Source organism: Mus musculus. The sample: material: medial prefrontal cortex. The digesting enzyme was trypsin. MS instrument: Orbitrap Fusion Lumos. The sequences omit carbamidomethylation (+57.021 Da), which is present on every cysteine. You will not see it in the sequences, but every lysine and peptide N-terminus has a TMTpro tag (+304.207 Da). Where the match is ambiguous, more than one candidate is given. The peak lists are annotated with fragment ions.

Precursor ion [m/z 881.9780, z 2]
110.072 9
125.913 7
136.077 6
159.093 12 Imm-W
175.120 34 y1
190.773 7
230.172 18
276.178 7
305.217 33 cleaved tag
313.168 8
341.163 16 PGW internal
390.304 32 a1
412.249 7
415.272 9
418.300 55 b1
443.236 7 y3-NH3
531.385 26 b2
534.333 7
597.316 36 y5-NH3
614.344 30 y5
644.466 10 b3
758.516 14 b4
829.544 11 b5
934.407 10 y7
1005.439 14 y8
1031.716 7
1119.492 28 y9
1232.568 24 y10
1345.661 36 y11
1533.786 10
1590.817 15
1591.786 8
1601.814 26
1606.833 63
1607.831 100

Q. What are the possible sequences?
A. ILLNACCPGWVR [99%]